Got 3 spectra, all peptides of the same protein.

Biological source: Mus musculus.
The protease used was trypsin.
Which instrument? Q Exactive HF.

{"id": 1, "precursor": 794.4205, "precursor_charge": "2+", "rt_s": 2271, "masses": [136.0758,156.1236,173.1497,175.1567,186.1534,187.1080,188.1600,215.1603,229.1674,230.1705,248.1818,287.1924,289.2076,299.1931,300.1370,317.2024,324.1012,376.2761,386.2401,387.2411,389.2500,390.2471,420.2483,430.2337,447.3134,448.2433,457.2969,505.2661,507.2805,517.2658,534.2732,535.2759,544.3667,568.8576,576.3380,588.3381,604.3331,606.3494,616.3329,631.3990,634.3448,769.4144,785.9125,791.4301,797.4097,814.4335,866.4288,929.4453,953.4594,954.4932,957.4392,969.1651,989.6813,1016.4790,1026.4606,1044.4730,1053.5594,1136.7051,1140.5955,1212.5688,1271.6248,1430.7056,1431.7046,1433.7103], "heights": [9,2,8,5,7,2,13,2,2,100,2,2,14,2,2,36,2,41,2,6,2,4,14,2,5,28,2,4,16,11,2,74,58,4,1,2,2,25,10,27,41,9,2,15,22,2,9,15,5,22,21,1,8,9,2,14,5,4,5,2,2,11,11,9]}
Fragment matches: 136.0758 -> imm Y, 187.1080 -> int. SV, 230.1705 -> whole tag, 289.2076 -> a1, 317.2024 -> b1, 324.1012 -> int. YC(cam), 376.2761 -> y1, 420.2483 -> a2, 430.2337 -> b2-H2O, 447.3134 -> y2, 448.2433 -> b2, 507.2805 -> a3, 517.2658 -> b3-H2O, 535.2759 -> b3, 544.3667 -> y3, 606.3494 -> a4, 616.3329 -> b4-H2O, 631.3990 -> y4, 634.3448 -> b4, 769.4144 -> a5, 785.9125 -> p-NH3++, 791.4301 -> y5, 797.4097 -> b5, 929.4453 -> a6, 954.4932 -> y6, 957.4392 -> b6, 1016.4790 -> a7, 1026.4606 -> b7-H2O, 1044.4730 -> b7, 1053.5594 -> y7, 1140.5955 -> y8, 1212.5688 -> b9, 1271.6248 -> y9
Best match: (tmt)-SMSVYC(cam)SPAK(tmt) [high, 99%]

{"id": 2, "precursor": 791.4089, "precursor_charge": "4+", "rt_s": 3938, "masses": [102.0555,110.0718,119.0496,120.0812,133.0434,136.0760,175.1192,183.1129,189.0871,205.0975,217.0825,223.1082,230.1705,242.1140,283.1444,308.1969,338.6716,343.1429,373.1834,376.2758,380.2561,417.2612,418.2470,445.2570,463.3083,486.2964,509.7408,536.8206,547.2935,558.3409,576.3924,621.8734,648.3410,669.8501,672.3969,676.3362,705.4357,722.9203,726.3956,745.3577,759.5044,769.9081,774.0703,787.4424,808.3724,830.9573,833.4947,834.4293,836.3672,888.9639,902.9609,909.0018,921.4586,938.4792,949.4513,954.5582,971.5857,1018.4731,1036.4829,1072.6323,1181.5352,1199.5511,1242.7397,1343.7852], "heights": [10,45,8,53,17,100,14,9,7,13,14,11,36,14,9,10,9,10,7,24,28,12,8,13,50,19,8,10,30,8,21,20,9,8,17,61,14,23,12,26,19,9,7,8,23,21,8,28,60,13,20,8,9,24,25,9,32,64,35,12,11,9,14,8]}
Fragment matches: 102.0555 -> imm E, 120.0812 -> imm F, 133.0434 -> imm C(cam), 136.0760 -> imm Y, 175.1192 -> y1, 189.0871 -> int. SE-CO, 205.0975 -> int. FG, 217.0825 -> int. SE, 230.1705 -> whole tag, 380.2561 -> y4++, 418.2470 -> b2, 486.2964 -> y6++, 536.8206 -> y7++, 547.2935 -> b3, 621.8734 -> y9++, 648.3410 -> a4, 672.3969 -> y10++, 676.3362 -> b4, 722.9203 -> y11++, 759.5044 -> y4, 787.4424 -> y12++, 808.3724 -> a5, 830.9573 -> y13++, 836.3672 -> b5, 909.0018 -> y15++, 921.4586 -> a6, 949.4513 -> b6, 954.5582 -> y6-NH3, 971.5857 -> y6, 1018.4731 -> b7-H2O, 1036.4829 -> b7, 1072.6323 -> y7, 1181.5352 -> b8-H2O, 1199.5511 -> b8, 1242.7397 -> y9, 1343.7852 -> y10
Best match: (tmt)-STEEC(cam)LSYFGVSETTGLTPDQVK(tmt)R [high, 99%]

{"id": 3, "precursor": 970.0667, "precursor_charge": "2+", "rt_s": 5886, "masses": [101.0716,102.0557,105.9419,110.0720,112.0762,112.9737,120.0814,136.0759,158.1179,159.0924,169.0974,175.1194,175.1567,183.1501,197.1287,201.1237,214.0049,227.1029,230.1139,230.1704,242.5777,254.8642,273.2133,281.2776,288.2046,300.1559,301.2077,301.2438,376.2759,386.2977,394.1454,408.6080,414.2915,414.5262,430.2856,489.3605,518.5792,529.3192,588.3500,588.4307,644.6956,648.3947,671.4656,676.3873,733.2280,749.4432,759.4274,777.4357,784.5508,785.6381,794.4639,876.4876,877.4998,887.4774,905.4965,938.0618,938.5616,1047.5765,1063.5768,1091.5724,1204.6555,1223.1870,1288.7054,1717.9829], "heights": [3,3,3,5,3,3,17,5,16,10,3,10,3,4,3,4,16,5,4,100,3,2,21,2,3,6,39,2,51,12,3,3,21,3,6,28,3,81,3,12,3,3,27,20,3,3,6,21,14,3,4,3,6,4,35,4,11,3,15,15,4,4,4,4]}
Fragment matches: 101.0716 -> imm Q, 120.0814 -> imm F, 159.0924 -> imm W, 230.1139 -> int. TQ, 230.1704 -> whole tag, 273.2133 -> a1, 301.2077 -> b1, 376.2759 -> y1, 386.2977 -> a2, 414.2915 -> b2, 489.3605 -> y2, 529.3192 -> b3, 588.4307 -> y3, 648.3947 -> a4, 671.4656 -> y4-CH4SO, 676.3873 -> b4, 749.4432 -> a5, 759.4274 -> b5-H2O, 777.4357 -> b5, 784.5508 -> y5-CH4SO, 877.4998 -> a6, 887.4774 -> b6-H2O, 905.4965 -> b6, 938.0618 -> p-CH4SO++, 1063.5768 -> a7, 1091.5724 -> b7, 1204.6555 -> b8
Best match: (tmt)-ALDFTQWLM(ox)VLK(tmt) [high, 99%]

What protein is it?
Sarcoplasmic/endoplasmic reticulum calcium ATPase 1 (Atp2a1, Q8R429).

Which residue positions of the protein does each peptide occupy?
STEECLSYFGVSETTGLTPDQVKR (8-31), SMSVYCSPAK (493-502), ALDFTQWLMVLK (961-972).

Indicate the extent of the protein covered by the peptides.
5%, that is 46 of 994 residues.